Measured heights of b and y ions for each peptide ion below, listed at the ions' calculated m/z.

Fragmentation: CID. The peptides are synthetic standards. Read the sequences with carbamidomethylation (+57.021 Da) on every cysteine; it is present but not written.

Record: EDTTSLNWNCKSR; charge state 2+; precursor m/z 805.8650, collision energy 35
262.151 70 y2
346.124 20 b3
390.246 40 y3
425.703 20 y6^2
447.172 30 b4
482.725 40 y7^2
534.204 30 b5
539.267 30 y8^2
550.277 150 y4
582.783 130 y9^2
633.306 160 y10^2
647.288 100 b6
664.320 300 y5
675.293 70 b11^2
683.830 999 y11^2
718.809 30 b12^2
741.344 420 y12^2
761.331 300 b7
850.399 480 y6
947.411 230 b8
964.442 739 y7
1061.453 40 b9
1077.526 250 y8
1164.558 230 y9
1221.484 20 b10
1265.606 30 y10
1349.579 20 b11
1436.611 20 b12

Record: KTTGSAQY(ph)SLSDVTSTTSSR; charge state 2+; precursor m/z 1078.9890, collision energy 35
331.198 20 b3
349.183 40 y3
388.219 20 b4
450.231 160 y4
475.251 40 b5
546.288 70 b6
551.278 140 y5
559.250 30 b10^2
577.288 10 y11^2
602.766 20 b11^2
620.804 50 y12^2
638.310 440 y6
674.347 80 b7
709.814 20 b13^2
739.358 739 y7
742.319 20 y13^2
803.853 10 b15^2
838.427 999 y8
841.867 20 y15^2
913.894 40 y17^2
917.376 180 b8
948.417 30 b18^2
953.453 420 y9
964.418 150 y18^2
991.933 20 b19^2
1004.408 80 b9
1014.942 240 y19^2
1040.485 839 y10
1117.493 230 b10
1153.570 320 y11
1204.525 120 b11
1240.602 500 y12
1319.552 579 b12
1418.620 330 b13
1483.631 400 y13
1519.668 140 b14
1606.700 40 b15
1611.690 30 y14
1682.727 190 y15
1707.747 50 b16
1769.759 60 y16
1808.795 40 b17
1826.780 150 y17
1895.827 10 b18
1927.828 80 y18
1982.859 20 b19

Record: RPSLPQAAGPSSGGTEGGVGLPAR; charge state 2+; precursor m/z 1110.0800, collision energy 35
343.209 24 y3
454.277 73 b4
456.293 49 y4
513.314 73 y5
612.383 49 y6
669.404 49 y7
679.389 73 b6
726.426 999 y8
750.426 49 b7
770.889 24 y18^2
804.392 73 b18^2
821.463 146 b8
853.926 49 b19^2
855.468 97 y9
878.484 97 b9
882.437 73 b20^2
883.445 73 y20^2
938.979 195 b21^2
939.987 49 y21^2
956.516 24 y10
975.537 49 b10
983.503 24 y22^2
1013.537 73 y11
1023.024 49 b23^2
1032.029 24 y23^2
1062.569 97 b11
1070.559 292 y12
1149.601 49 b12
1157.591 73 y13
1206.623 73 b13
1263.644 24 b14
1341.676 146 y15
1364.692 24 b15
1398.697 219 y16
1469.734 146 y17
1493.734 463 b16
1540.771 122 y18
1550.756 49 b17
1607.777 24 b18
1706.846 73 b19
1763.867 24 b20
1765.883 244 y20
1876.951 195 b21
1878.967 171 y21
1965.999 146 y22

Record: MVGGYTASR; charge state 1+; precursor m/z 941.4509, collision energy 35
333.188 412 y3
345.159 63 b4
434.236 444 y4
508.222 143 b5
597.299 349 y5
609.270 507 b6
654.321 682 y6
680.307 412 b7
711.342 999 y7
767.339 317 b8
810.410 349 y8

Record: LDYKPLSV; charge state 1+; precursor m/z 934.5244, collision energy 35
392.182 100 b3
415.255 330 y4
520.277 80 b4
543.350 60 y5
617.329 40 b5
706.413 999 y6
730.413 190 b6
817.445 260 b7

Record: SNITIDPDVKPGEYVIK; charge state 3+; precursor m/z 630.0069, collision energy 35
202.082 70 b2
315.166 60 b3
416.214 40 b4
516.808 50 y9^2
529.298 10 b5
622.848 120 y11^2
644.325 10 b6
680.361 110 y12^2
736.903 440 y13^2
787.427 999 y14^2
805.445 30 y7
843.969 450 y15^2

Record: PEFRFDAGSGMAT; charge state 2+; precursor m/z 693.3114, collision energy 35
227.103 40 b2
322.143 10 y3
374.171 10 b3
432.206 20 b7^2
460.717 20 b8^2
504.233 40 b9^2
506.729 20 y10^2
523.218 230 y6
530.272 90 b4
532.743 160 b10^2
580.264 70 y11^2
594.255 110 y7
598.264 629 b11^2
633.782 999 b12^2
644.785 20 y12^2
677.341 80 b5
792.367 260 b6
856.351 40 y9
863.405 150 b7
920.426 80 b8
1007.458 100 b9
1012.452 30 y10
1064.480 130 b10
1159.520 70 y11
1195.520 140 b11
1266.557 20 b12

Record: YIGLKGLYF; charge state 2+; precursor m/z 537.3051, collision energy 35
166.086 100 y1
277.155 300 b2
329.150 120 y2
334.176 40 b3
447.260 40 b4
454.766 60 b8^2
455.773 20 y8^2
499.255 20 y4
575.355 20 b5
627.350 70 y5
632.377 20 b6
740.434 20 y6
745.461 130 b7
797.456 999 y7
908.524 320 b8
910.540 70 y8

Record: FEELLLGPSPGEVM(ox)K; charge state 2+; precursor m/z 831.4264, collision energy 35
277.118 20 b2
294.148 10 y2
393.217 20 y3
406.161 30 b3
519.245 50 b4
632.329 190 b5
676.333 230 y6
693.371 30 y13^2
745.413 480 b6
757.892 10 y14^2
763.365 10 y7
802.435 310 b7
860.418 480 y8
899.487 30 b8
917.440 999 y9
986.519 150 b9
1030.524 330 y10
1143.608 80 y11
1256.692 20 y12
1269.636 50 b12
1368.705 40 b13
1515.740 40 b14

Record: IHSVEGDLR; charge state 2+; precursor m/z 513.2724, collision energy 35
175.119 20 y1
251.150 430 b2
288.203 719 y2
338.182 60 b3
437.251 20 b4
456.730 300 y8^2
460.251 70 y4
566.293 50 b5
589.294 90 y5
688.362 120 y6
738.342 609 b7
775.394 999 y7

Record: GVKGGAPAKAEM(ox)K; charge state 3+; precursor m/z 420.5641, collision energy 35
157.097 100 b2
200.121 50 b5^2
212.099 30 y3^2
235.640 30 b6^2
247.618 30 y4^2
284.166 60 b7^2
285.192 40 b3
294.148 250 y2
311.665 150 y5^2
319.685 20 b8^2
342.214 430 b4
347.184 10 y6^2
383.732 70 b9^2
395.710 60 y7^2
399.235 999 b5
431.229 10 y8^2
459.739 110 y9^2
470.272 70 b6
483.772 280 b11^2
488.250 549 y10^2
494.228 230 y4
552.298 559 y11^2
567.325 70 b7
622.323 80 y5
638.362 120 b8
693.360 40 y6
790.413 40 y7
975.493 20 y10

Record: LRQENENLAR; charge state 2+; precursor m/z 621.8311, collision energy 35
175.119 50 y1
246.156 110 y2
270.192 260 b2
321.172 10 b5^2
358.688 20 y6^2
359.240 110 y3
385.693 20 b6^2
398.251 100 b3
442.715 70 b7^2
473.283 929 y4
487.239 30 y8^2
499.257 310 b8^2
527.294 549 b4
534.775 40 b9^2
565.289 140 y9^2
602.326 180 y5
641.337 190 b5
716.369 909 y6
770.379 689 b6
845.411 420 y7
884.422 420 b7
973.470 999 y8
997.506 330 b8
1068.543 789 b9

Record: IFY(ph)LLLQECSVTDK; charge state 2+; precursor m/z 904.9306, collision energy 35
262.140 40 y2
363.187 210 y3
462.256 100 y4
504.189 370 b3
540.255 10 y9^2
549.288 170 y5
617.273 460 b4
709.319 380 y6
730.358 739 b5
774.854 310 y12^2
838.361 829 y7
843.442 799 b6
848.389 90 y13^2
966.420 999 y8
971.500 500 b7
1079.504 939 y9
1100.543 300 b8
1192.588 360 y10
1260.573 170 b9
1305.672 250 y11
1347.605 40 b10
1446.674 160 b11
1547.722 60 b12
1548.702 90 y12
1662.749 70 b13